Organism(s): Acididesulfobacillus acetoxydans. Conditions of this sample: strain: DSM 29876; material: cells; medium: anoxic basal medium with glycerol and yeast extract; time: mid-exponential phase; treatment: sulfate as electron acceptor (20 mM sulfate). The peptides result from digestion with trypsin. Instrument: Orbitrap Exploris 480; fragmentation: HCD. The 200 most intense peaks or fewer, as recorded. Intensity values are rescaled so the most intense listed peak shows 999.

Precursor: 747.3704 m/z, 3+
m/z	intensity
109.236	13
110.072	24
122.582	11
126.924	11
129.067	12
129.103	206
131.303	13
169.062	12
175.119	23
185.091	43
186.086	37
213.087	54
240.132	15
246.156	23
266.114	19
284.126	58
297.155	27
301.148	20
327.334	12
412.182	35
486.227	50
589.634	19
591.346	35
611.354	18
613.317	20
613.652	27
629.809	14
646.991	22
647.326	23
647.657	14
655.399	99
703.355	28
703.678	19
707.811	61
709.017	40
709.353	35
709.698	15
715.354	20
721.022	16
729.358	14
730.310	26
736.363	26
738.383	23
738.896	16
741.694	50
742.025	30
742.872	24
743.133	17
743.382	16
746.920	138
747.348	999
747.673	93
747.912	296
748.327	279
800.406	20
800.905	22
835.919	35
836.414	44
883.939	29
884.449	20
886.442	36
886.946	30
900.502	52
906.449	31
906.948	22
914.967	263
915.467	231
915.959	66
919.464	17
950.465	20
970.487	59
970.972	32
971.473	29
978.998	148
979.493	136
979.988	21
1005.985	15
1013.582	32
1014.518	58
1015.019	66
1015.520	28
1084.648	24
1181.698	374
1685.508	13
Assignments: y(13)++ 736.36 | y(14)++ 800.41 | y(15)++ 835.92 | y(16)++ 886.44 | y(17)++ 914.97 | y(18)++ 979.00 | y(19)++ 1014.52 | b(2)+ 213.09 | b(3)+ 284.13 | b(4)+ 412.18 | y(1)-H2O+ 129.10 | y(17)-NH3++ 906.45 | y(18)-NH3++ 970.49 | y(19)-NH3++ 1005.99 | b(3)-H2O+ 266.11 | a(2)+ 185.09 | p-NH3+++ 741.69 | internal PAQ 297.16 | internal TAQ 301.15 | internal EEAR 486.23 | p-NH3+++ 13C 742.03 | y(14)++ 13C 800.91 | y(15)++ 13C 836.41 | y(16)++ 13C 886.95 | y(17)-NH3++ 13C 906.95 | y(17)++ 13C 915.47 | y(18)++ 13C 979.49 | y(18)++ 13C2 979.99 | y(19)++ 13C 1015.02 | y(19)++ 13C2 1015.52
Matches:
- DPAQGTAQEAAEEARRESVPK (90%)
PTMs: none
Calculated mass: 2239.0829 Da
Precursor mass error: +2.9 ppm
Bond coverage: 7 of 20
Protein match: Exo-alpha-sialidase (DEACI_2063, A0A8S0Y4R9)
Position in protein: 362-382
Taxon: Acididesulfobacillus acetoxydans